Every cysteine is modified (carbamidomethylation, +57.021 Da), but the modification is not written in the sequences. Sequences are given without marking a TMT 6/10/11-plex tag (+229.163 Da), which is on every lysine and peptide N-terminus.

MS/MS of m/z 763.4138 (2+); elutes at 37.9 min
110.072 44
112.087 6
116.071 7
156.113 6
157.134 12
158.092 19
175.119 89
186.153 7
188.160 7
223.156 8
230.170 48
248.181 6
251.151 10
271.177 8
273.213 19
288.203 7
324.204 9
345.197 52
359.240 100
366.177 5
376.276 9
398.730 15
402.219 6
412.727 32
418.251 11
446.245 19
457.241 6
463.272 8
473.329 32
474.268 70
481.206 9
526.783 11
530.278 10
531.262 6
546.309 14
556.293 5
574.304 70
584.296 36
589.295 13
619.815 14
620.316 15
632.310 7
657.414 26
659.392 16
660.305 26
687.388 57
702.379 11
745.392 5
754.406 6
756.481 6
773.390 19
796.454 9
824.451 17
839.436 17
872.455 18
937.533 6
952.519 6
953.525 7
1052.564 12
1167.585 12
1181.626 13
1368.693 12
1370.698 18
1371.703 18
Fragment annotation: y1 +R at 175.119; y2 +L at 288.203; y3 +A at 359.240; y4 +D at 474.268; y5 +D at 589.295; y6 +L at 702.379; y7 +H at 839.436; y8 +L at 952.519; y10 +TQ at 1181.626; b1 +D at 345.197; b2 +T at 446.245; b3 +Q at 574.304; b4 +L at 687.388; b5 +H at 824.451; b5^2 at 412.727; b6 +L at 937.533; b7 +D at 1052.564; b7^2 at 526.783; b8 +D at 1167.585; b8^2 at 584.296; b9^2 +A at 619.815; y1-NH3 at 158.092; y2-NH3 at 271.177; y4-NH3 at 457.241; b3-H2O at 556.293; a2 at 418.251; a3 at 546.309; a4 at 659.392; a5 at 796.454; precursor-H2O^2 at 754.406; int LH-CO at 223.156; int LH at 251.151; int HLD at 366.177; int HLDD at 481.206; immonium H at 110.072; immonium R-NH3 at 112.087; cleaved tag at 230.170; b9^2 13C at 620.316; y8 13C at 953.525
Suggested sequence: DTQLHLDDALR
Probability correct: 99%
Molecular formula: C62[13C]4H109N18[15N]O22
Mass error: +2.1 ppm
Intensity explained: 74%
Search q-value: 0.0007
Measured neutral mass: 1524.813 Da

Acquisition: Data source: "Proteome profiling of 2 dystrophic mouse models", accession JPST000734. The sample was obtained from Mus musculus. Experimental condition: strain: C57BL/6 background; material: tibialis anterior muscle; health: mixed: healthy and Duchenne muscular dystrophy models; time: 80 weeks of age; multiplexed genotypes: wild type, mdx, mdx52 (3 mice each); fraction: IEF fraction 01. Peptides were generated by digestion with trypsin. Mass spectrometer: Q Exactive. Fragmentation method: HCD.